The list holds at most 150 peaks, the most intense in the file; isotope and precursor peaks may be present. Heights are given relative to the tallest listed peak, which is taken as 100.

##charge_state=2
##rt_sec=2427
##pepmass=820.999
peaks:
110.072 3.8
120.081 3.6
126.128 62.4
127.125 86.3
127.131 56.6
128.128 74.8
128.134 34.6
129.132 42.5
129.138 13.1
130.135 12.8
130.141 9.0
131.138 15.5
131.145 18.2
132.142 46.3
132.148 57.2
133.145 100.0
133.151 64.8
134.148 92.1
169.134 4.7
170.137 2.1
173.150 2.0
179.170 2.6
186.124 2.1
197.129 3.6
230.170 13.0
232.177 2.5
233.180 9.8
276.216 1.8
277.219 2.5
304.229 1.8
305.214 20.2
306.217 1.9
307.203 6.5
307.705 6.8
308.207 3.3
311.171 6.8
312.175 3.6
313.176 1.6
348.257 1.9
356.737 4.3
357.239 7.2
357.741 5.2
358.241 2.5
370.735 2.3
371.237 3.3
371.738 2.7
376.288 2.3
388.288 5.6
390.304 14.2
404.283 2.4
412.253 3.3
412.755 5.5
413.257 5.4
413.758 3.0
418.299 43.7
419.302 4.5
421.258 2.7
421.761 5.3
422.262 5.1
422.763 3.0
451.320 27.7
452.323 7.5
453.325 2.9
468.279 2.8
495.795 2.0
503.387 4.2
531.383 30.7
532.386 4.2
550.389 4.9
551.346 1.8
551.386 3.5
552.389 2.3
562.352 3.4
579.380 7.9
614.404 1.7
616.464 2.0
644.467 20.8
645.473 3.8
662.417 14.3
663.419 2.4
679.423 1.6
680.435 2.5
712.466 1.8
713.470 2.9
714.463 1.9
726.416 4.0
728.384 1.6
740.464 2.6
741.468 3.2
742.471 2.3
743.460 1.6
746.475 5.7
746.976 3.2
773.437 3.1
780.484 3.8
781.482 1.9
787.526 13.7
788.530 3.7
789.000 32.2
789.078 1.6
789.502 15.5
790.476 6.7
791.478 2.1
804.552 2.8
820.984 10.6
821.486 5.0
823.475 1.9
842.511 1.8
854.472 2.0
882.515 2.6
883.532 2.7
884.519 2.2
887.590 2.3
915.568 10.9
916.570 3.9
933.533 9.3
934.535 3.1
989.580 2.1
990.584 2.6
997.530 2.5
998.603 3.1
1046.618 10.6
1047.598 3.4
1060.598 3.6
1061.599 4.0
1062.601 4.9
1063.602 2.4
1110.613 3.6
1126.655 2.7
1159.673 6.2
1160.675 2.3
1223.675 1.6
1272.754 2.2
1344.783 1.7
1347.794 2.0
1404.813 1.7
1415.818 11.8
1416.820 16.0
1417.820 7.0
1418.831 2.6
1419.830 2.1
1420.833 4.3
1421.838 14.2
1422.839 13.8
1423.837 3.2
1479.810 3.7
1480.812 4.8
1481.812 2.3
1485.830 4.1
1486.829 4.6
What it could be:
1. (tmtpro)-LILE(me)QM(ox)QK(tmtpro), very likely, 90%
PTMs: a TMTpro tag on the N-terminus, methylation on E4, oxidation on M6 and a TMTpro tag on K8 | Theoretical neutral mass: 1639.9828 Da | Bond coverage: 7 of 7 | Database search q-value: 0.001 | Protein: Stress-induced-phosphoprotein 1 (STIP1, P31948)
Fragment assignments: y1 (451.320); y2 (579.380); y3 (726.416); y4 (854.472); y5 (997.530); y6 (1110.613); b1 (418.299); b2 (531.383); b3 (644.467); b4 (787.526); y2-NH3 (562.352); y3-CH4SO (662.417); y4-CH4SO (790.476); y5-CH4SO (933.533); y6-CH4SO (1046.618); a1 (390.304); a2 (503.387); precursor-CH4SO²⁺ (789.000); tag ion (305.214); tag reporter (126.128); tag reporter (127.125); tag reporter (127.131); tag reporter (128.128); tag reporter (128.134); tag reporter (129.132); tag reporter (129.138); tag reporter (130.135); tag reporter (130.141); tag reporter (131.138); tag reporter (131.145); tag reporter (132.142); tag reporter (132.148); tag reporter (133.145); tag reporter (133.151); tag reporter (134.148); tag ion M+1 (306.217); b1 M+1 (419.302); y1 M+1 (452.323); y1 M+2 (453.325); b2 M+1 (532.386); b3 M+1 (645.473); y3-CH4SO M+1 (663.419); b4 M+1 (788.530); precursor-CH4SO²⁺ M+1 (789.502); y4-CH4SO M+1 (791.478); y5-CH4SO M+1 (934.535)

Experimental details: The biological source of the sample is Homo sapiens. The sample: material: cells; health: childhood B cell precursor acute lymphoblastic leukemia; extract: soluble protein after heat treatment; fraction: 56. Proteolysis: trypsin. Precursors were fragmented using HCD; instrument: Q Exactive HF.